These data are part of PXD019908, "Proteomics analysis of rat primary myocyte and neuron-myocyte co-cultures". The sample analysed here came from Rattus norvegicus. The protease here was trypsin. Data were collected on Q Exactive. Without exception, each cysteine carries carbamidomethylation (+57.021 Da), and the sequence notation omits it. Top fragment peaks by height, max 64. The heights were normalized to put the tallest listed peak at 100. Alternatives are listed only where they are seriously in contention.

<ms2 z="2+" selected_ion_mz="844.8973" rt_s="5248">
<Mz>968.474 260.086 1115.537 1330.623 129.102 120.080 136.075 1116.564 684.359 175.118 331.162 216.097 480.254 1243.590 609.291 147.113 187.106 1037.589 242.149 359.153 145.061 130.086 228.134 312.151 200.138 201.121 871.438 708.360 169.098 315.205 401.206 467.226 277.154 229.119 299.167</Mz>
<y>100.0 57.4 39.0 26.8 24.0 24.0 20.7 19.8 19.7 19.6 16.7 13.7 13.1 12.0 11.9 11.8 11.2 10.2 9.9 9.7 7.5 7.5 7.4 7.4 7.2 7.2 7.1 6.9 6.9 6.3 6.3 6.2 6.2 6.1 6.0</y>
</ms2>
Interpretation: SGDVSQFPYVEFTGR
Posterior probability: 99%
Not ruled out: nothing close
PTMs: none | Monoisotopic mass: 1687.7842 Da | Explained intensity: 66% | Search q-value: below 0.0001 | Protein match: Transmembrane protein 106B (Tmem106b, Q6AYA5) | Protein positions: 43-57 | Species: Rattus norvegicus | Observed mass: 1687.780 Da
Interpreted peaks:
120.08,immonium F
136.08,immonium Y
145.06,b2+
175.12,y1+
187.11,int(VS)
216.10,int(SQ)
260.09,b3+
359.15,b4+
480.25,y4+
609.29,y5+
708.36,y6+
871.44,y7+
968.47,y8+
1115.54,y9+
1243.59,y10+
1330.62,y11+